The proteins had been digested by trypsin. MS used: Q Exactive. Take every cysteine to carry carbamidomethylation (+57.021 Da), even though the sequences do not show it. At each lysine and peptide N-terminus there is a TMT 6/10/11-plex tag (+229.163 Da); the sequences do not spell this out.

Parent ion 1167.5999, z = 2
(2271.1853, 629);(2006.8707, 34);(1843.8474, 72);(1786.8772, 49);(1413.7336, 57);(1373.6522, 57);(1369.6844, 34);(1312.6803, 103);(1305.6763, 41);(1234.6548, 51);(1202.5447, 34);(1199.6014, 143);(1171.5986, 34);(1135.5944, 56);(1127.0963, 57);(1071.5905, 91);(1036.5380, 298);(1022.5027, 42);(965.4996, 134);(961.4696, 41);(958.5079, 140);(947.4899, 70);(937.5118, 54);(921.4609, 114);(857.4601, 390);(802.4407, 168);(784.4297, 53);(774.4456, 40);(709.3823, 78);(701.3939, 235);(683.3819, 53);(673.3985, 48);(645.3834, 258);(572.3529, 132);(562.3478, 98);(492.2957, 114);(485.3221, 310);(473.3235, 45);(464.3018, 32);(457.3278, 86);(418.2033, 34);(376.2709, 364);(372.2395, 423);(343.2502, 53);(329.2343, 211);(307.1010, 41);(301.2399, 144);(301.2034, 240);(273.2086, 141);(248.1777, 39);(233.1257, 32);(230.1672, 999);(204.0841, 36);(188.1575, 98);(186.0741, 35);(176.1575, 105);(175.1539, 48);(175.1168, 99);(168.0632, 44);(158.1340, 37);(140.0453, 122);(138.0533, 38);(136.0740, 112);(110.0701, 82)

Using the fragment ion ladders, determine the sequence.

Precursor m/z 1167.5999 at 2+ works out to 2333.185 Da neutral mass.

The y ions, taken from the C-terminus, build up from water plus a proton (19.018):
y1 376.2709: +357.2531 = K(+229.16)
y2 562.3478: +186.0769 = W
y3 709.3823: +147.0345 = M(+15.99)
y5 921.4609: +212.0786 = maybe D + P; order not shown
y6 1022.5027: +101.0418 = T
y7 1135.5944: +113.0917 = L/I
y9 1369.6844: +234.0900 = maybe A + Y, or F + S; order not shown
Last y ion to MH+: 964.51 = residues not identified by this step

b-ion ladder, read starting at the N-terminus, from a single proton (1.007):
b1 301.2034: +300.1961 = A with the terminal +229.16
b2 372.2395: +71.0361 = A
b3 485.3221: +113.0826 = L/I
b4 572.3529: +87.0308 = S
b5 701.3939: +129.0410 = E
b6 802.4407: +101.0468 = T
b7 965.4996: +163.0589 = Y
b8 1036.5380: +71.0384 = A
b9 1199.6014: +163.0634 = Y
b10 1312.6803: +113.0789 = L/I
b11 1413.7336: +101.0533 = T

What the steps support is AALSETYAYLT<212.0786>M(ox)WK; they leave the rest open. Read L as L or I.

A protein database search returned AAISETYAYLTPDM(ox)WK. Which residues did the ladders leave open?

212.0786: PD, 212.080 by calculation
Whole peptide: calculated 2333.202 Da, measured 2333.185.

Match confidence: high
Fragment matches:
136.0740	imm(Y)
230.1672	whole tag
273.2086	a1
301.2034	b1
372.2395	b2
376.2709	y1
457.3278	a3
485.3221	b3
562.3478	y2
572.3529	b4
645.3834	y3-CH4SO
673.3985	a5
683.3819	b5-H2O
701.3939	b5
709.3823	y3
774.4456	a6
784.4297	b6-H2O
802.4407	b6
857.4601	y5-CH4SO
921.4609	y5
937.5118	a7
947.4899	b7-H2O
958.5079	y6-CH4SO
965.4996	b7
1022.5027	y6
1036.5380	b8
1071.5905	y7-CH4SO
1135.5944	y7
1171.5986	a9
1199.6014	b9
1234.6548	y8-CH4SO
1312.6803	b10
1369.6844	y9
1413.7336	b11